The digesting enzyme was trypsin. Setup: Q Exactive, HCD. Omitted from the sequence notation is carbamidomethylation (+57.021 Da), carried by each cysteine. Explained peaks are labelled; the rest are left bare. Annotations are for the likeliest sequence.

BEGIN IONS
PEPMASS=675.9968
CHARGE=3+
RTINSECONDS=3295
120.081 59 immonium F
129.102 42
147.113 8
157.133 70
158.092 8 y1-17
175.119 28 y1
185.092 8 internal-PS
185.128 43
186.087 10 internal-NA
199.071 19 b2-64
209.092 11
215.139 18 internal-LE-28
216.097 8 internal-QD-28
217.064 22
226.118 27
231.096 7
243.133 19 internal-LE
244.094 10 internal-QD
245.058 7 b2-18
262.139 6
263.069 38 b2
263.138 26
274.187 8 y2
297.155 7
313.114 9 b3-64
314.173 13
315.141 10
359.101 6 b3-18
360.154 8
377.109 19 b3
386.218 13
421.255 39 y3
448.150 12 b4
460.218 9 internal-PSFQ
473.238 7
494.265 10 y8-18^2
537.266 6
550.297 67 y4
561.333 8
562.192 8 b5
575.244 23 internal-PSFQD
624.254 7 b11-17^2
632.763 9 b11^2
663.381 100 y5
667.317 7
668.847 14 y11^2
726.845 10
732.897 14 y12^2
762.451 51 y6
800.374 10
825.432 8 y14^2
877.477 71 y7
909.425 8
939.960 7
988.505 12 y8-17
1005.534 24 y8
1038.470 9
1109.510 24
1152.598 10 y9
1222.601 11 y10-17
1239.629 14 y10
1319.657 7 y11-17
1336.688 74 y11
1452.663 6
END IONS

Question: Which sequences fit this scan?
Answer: M[Oxidation]DNANKPSFQDVLEFVR
Chance of being right: 99%
Other possibilities: -